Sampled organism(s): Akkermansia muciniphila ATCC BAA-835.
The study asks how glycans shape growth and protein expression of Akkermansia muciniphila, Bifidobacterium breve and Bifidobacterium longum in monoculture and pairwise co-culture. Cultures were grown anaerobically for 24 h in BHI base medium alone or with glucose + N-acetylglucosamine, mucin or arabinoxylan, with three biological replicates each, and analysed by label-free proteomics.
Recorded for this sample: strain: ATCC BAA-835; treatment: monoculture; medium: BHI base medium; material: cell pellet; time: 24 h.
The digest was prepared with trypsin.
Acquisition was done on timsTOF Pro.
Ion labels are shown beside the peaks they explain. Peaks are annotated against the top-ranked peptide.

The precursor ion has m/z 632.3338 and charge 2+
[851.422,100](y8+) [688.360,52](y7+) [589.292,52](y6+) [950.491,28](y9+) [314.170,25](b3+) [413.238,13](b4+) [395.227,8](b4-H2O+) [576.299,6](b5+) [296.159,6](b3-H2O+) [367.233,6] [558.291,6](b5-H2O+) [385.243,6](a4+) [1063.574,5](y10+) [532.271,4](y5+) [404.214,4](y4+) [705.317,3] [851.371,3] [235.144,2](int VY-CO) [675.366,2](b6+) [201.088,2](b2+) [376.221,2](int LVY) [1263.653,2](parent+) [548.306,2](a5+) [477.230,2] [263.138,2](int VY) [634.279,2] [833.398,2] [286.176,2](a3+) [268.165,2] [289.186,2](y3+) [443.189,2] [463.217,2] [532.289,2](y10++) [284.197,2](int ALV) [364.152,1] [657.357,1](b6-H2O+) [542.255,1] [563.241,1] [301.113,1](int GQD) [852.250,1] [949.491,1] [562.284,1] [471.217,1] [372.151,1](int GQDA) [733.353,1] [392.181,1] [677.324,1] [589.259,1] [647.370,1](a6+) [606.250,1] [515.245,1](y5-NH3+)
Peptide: EALVYVGQDAAK (almost certain)
Elemental formula: C56H90N14O19
Monoisotopic mass: 1262.6507 Da
Bonds covered: 8 of 11
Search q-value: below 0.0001
Taxon: Akkermansia muciniphila
Precursor neutral mass: 1262.653 Da
Stretches of unproven order: E1-A2, A10-K12